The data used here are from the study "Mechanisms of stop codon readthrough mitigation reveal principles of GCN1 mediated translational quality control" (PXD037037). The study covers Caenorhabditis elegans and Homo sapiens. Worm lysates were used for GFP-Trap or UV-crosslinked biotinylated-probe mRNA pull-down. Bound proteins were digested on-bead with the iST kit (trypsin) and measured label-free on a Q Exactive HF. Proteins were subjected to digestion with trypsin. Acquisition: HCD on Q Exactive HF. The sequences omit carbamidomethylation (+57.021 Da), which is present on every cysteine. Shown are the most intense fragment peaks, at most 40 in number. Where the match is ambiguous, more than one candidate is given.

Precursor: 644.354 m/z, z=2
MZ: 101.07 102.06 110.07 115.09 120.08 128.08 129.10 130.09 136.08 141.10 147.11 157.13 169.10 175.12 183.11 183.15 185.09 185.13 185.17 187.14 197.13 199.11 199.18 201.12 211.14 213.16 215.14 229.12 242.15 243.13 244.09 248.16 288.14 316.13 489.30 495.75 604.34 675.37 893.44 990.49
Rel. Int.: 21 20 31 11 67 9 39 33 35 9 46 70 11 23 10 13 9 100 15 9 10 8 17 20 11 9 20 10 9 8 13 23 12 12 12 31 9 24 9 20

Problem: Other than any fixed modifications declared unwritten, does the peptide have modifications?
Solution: Yes, namely dioxidation on W5.

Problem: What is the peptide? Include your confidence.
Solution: ALLPW[+31.9898]ADGAITK
Assignment confidence: very likely

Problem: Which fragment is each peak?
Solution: 129.10 (y1-H2O), 130.09 (y1-NH3), 147.11 (y1), 157.13 (a2), 183.15 (int LP-CO), 185.13 (b2), 187.14 (int IT-CO), 197.13 (int IT-H2O), 211.14 (int LP), 215.14 (int IT), 242.15 (int GAI), 244.09 (int ADG), 248.16 (y2), 288.14 (int PW[+31.9898]-CO), 316.13 (int PW[+31.9898]), 489.30 (y5), 495.75 (y9^2), 604.34 (y6), 675.37 (y7), 893.44 (y8), 990.49 (y9)